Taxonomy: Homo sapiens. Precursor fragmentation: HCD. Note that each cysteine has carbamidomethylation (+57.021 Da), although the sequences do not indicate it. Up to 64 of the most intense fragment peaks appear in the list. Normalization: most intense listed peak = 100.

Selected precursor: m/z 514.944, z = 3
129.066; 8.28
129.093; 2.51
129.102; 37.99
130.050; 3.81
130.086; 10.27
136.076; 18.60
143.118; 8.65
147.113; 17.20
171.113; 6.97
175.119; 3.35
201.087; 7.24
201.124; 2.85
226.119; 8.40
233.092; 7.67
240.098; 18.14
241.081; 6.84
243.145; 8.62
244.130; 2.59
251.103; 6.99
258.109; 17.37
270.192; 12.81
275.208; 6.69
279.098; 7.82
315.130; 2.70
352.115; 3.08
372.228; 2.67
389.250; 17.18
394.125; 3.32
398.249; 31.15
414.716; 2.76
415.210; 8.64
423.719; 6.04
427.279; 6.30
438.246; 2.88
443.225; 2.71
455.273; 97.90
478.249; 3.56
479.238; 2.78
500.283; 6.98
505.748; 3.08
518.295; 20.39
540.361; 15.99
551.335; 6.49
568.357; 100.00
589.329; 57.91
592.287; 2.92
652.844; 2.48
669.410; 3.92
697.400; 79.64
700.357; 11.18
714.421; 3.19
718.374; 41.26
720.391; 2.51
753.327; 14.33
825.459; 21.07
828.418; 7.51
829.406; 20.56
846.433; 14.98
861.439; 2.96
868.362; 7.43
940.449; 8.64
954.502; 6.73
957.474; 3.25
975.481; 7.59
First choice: RLQGLEQEAENKK
How sure: high, 99%
Modified residues: none; Formula: C64H111N21O23; Calculated monoisotopic mass: 1541.8162 Da; From protein: Cingulin (CGN, Q9P2M7); Protein positions: 942-954; Precursor neutral mass: 1541.810 Da; Order not fixed by the main ion series: R1-L2
Assignments:
129.066; 8.28 ?
129.093; 2.51 ?
129.102; 37.99 y1-18
130.050; 3.81 ?
130.086; 10.27 y1-17
136.076; 18.60 ?
143.118; 8.65 GL-28 internal
147.113; 17.20 y1
171.113; 6.97 GL internal
175.119; 3.35 ?
201.087; 7.24 EA internal
201.124; 2.85 ?
226.119; 8.40 ?
233.092; 7.67 ?
240.098; 18.14 EQ-18 internal
241.081; 6.84 ?
243.145; 8.62 NK internal
244.130; 2.59 ?
251.103; 6.99 ?
258.109; 17.37 EQ internal
270.192; 12.81 b2
275.208; 6.69 y2
279.098; 7.82 ?
315.130; 2.70 AEN internal
352.115; 3.08 ?
372.228; 2.67 y3-17
389.250; 17.18 y3
394.125; 3.32 ?
398.249; 31.15 b3
414.716; 2.76 y7-18^2
415.210; 8.64 y7-17^2
423.719; 6.04 y7^2
427.279; 6.30 a4
438.246; 2.88 b4-17
443.225; 2.71 AENK internal
455.273; 97.90 b4
478.249; 3.56 ?
479.238; 2.78 y8-18^2
500.283; 6.98 y4-18
505.748; 3.08 ?
518.295; 20.39 y4
540.361; 15.99 a5
551.335; 6.49 b5-17
568.357; 100.00 b5
589.329; 57.91 y5
592.287; 2.92 ?
652.844; 2.48 ?
669.410; 3.92 ?
697.400; 79.64 b6
700.357; 11.18 y6-18
714.421; 3.19 ?
718.374; 41.26 y6
720.391; 2.51 ?
753.327; 14.33 ?
825.459; 21.07 b7
828.418; 7.51 y7-18
829.406; 20.56 y7-17
846.433; 14.98 y7
861.439; 2.96 ?
868.362; 7.43 ?
940.449; 8.64 ?
954.502; 6.73 b8
957.474; 3.25 y8-18
975.481; 7.59 y8